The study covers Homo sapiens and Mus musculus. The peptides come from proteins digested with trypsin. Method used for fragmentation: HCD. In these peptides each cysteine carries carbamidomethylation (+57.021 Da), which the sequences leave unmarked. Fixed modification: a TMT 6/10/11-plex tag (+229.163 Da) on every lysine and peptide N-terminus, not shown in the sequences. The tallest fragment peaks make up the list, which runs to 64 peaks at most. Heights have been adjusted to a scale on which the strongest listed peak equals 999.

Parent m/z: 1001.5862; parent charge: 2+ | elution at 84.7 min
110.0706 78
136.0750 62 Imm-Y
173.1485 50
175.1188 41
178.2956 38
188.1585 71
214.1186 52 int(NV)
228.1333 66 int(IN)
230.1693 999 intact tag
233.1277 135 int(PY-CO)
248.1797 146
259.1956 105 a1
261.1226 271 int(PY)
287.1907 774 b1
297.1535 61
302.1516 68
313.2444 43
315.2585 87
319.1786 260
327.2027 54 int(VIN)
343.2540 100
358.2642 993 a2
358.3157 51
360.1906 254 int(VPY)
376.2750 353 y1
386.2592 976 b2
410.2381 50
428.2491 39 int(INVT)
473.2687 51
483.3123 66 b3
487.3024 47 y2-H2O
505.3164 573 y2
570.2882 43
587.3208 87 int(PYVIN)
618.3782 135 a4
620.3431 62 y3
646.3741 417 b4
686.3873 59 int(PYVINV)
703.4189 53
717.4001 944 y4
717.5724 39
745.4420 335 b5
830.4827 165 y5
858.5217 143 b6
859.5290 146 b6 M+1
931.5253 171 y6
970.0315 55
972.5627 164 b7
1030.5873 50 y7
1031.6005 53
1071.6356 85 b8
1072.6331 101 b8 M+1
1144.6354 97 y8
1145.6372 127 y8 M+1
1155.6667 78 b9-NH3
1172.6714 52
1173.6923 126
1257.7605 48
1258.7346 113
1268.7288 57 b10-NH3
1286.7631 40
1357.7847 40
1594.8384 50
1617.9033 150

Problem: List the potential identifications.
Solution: GVPYVINVTLPDEK, probability 99%